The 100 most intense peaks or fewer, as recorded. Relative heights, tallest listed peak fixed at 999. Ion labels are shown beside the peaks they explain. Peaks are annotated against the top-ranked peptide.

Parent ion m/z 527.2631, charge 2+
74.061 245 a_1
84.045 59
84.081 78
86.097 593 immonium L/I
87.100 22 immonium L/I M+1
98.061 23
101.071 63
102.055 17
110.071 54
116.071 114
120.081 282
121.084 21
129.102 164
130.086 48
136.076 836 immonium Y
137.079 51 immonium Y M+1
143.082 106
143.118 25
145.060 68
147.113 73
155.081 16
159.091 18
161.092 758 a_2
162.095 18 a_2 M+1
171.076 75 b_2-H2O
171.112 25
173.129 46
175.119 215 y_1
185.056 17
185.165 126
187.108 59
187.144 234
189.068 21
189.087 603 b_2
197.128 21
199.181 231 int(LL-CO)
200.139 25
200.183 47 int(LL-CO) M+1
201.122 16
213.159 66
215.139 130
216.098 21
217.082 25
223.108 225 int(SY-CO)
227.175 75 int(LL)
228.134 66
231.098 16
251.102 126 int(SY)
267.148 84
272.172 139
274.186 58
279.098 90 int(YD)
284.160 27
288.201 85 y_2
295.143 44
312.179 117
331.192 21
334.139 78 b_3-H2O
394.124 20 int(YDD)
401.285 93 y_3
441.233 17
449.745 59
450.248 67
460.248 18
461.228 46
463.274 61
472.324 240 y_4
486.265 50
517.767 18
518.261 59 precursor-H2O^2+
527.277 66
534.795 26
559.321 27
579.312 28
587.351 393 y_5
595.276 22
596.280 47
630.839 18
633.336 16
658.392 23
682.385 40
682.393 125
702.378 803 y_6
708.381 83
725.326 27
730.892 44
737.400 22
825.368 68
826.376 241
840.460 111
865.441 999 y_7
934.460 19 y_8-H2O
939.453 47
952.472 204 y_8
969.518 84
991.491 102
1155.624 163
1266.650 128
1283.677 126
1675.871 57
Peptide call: TSYDDALLR
Est. probability: 99%
Modified residues: none | Chemical formula: C45H72N12O17 | Mass error: -2.1 ppm | Bonds covered: 8 of 8 | Order not fixed by the main ion series: none

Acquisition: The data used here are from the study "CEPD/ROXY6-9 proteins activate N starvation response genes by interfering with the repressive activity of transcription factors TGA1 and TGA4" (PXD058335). The sample was sourced from Arabidopsis thaliana. Conditions of this sample: strain: Col-0; material: root; treatment: biotin 150 µM, 1 h; extract: streptavidin pull-down of biotinylated proteins. Proteins were subjected to digestion with trypsin. Run on Q Exactive HF. Charge deconvolution was applied to those fragments whose charge was readable.